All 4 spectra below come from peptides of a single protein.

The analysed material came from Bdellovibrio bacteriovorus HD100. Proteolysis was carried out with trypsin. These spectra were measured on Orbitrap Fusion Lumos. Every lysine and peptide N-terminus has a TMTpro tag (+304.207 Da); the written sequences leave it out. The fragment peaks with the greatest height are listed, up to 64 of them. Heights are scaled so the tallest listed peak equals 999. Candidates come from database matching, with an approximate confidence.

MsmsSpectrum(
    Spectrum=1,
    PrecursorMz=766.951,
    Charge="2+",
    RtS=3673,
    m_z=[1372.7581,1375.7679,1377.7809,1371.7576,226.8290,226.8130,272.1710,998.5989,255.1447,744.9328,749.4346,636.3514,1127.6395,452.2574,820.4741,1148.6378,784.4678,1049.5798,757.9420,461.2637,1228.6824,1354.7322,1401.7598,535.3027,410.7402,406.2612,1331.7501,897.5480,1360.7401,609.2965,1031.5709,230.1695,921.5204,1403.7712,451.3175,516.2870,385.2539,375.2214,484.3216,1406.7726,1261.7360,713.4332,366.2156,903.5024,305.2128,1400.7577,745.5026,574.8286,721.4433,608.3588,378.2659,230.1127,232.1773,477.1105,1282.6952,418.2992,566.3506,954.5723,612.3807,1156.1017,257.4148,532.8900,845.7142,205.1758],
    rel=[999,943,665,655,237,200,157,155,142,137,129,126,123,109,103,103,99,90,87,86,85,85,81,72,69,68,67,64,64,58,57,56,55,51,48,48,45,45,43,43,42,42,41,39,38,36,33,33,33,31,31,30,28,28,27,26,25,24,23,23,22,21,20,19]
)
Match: TETIATQVIPR - near certain
Ions assigned: 255.1447: y2-NH3; 272.1710: y2; 305.2128: tag ion; 378.2659: a1; 385.2539: y3; 406.2612: b1; 484.3216: y4; 535.3027: b2; 608.3588: a3; 612.3807: y5; 636.3514: b3; 713.4332: y6; 721.4433: a4; 749.4346: b4; 757.9420: precursor-H2O++; 784.4678: y7; 820.4741: b5; 897.5480: y8; 903.5024: b6-H2O; 921.5204: b6; 998.5989: y9; 1031.5709: b7-H2O; 1049.5798: b7; 1127.6395: y10; 1148.6378: b8; 1261.7360: b9

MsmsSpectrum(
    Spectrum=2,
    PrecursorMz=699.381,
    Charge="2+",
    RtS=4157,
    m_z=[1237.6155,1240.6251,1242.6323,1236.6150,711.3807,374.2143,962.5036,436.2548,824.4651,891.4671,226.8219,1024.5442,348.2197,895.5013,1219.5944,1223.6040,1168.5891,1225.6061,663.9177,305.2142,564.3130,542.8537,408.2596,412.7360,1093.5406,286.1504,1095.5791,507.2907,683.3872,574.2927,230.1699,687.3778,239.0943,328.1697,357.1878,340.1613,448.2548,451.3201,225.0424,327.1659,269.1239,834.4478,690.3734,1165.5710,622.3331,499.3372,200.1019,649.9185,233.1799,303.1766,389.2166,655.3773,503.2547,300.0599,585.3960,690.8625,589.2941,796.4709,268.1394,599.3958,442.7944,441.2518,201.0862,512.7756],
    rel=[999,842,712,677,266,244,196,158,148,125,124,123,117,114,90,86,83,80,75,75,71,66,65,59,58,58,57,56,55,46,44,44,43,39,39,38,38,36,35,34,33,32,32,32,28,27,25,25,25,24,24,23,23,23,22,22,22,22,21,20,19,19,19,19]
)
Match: MAGFLAEAQR - near certain
Ions assigned: 286.1504: y2-NH3; 303.1766: y2; 305.2142: tag ion; 357.1878: y3-NH3; 374.2143: y3; 389.2166: int AGFL; 408.2596: a1; 436.2548: b1; 503.2547: y4; 507.2907: b2; 564.3130: b3; 574.2927: y5; 683.3872: a4; 687.3778: y6; 690.3734: precursor-H2O++; 690.8625: precursor-NH3++; 711.3807: b4; 796.4709: a5; 824.4651: b5; 834.4478: y7; 891.4671: y8; 895.5013: b6; 962.5036: y9; 1024.5442: b7; 1095.5791: b8

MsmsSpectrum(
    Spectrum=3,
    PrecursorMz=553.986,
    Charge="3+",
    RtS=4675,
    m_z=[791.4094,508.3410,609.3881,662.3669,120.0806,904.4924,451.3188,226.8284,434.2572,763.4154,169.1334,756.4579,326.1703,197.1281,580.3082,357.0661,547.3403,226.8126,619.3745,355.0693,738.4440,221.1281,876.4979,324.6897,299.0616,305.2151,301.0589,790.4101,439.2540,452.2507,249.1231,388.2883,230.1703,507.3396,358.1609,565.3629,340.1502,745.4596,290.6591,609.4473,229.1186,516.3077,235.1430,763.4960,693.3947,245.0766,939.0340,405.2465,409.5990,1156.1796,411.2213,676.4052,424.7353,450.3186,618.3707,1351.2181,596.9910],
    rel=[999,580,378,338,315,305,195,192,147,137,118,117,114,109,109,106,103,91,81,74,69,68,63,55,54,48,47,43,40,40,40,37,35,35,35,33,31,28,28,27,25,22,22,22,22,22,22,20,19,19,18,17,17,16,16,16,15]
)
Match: EIDEIFTGK - near certain
Ions assigned: 120.0806: Imm-F; 221.1281: int FT-CO; 229.1186: int ID; 245.0766: int DE; 249.1231: int FT; 305.2151: tag ion; 340.1502: int IDE-H2O; 358.1609: int IDE; 434.2572: b1; 451.3188: y1; 508.3410: y2; 547.3403: b2; 609.3881: y3; 662.3669: b3; 738.4440: y4-H2O; 756.4579: y4; 763.4154: a4; 791.4094: b4; 876.4979: a5; 904.4924: b5

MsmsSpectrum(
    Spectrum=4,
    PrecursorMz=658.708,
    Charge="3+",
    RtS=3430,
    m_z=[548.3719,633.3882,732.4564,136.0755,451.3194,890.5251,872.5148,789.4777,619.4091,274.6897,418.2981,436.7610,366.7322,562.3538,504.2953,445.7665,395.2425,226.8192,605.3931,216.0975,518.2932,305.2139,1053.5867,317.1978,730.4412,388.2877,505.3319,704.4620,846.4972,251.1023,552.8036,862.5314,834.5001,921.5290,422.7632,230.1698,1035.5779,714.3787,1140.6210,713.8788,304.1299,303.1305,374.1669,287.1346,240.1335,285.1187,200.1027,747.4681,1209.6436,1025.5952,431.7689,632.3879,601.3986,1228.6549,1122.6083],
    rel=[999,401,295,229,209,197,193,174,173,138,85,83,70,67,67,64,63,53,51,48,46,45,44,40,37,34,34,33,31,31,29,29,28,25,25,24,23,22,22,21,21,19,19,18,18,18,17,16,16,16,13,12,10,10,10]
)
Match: LSGAVGTYSSQAPK - near certain
Ions assigned: 136.0755: Imm-Y; 200.1027: int QA; 216.0975: int SQ; 251.1023: int YS; 274.6897: y2++; 285.1187: int SSQ-H2O; 287.1346: int SQA; 303.1305: int SSQ; 305.2139: tag ion; 374.1669: int SSQA; 418.2981: b1; 451.3194: y1; 505.3319: b2; 548.3719: y2; 562.3538: b3; 601.3986: y3-H2O; 605.3931: a4; 619.4091: y3; 633.3882: b4; 704.4620: a5; 730.4412: y4-NH3; 732.4564: b5; 747.4681: y4; 789.4777: b6; 834.5001: y5; 862.5314: a7; 872.5148: b7-H2O; 890.5251: b7; 921.5290: y6; 1025.5952: a8; 1035.5779: b8-H2O; 1053.5867: b8; 1122.6083: b9-H2O; 1140.6210: b9; 1209.6436: b10-H2O

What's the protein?
Adenylosuccinate lyase (purB, Q6MLQ8).

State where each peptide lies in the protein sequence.
MAGFLAEAQR (145-154), LSGAVGTYSSQAPK (171-184), TETIATQVIPR (197-207), EIDEIFTGK (397-405).

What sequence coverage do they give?
44 of 418 residues, which is 11%.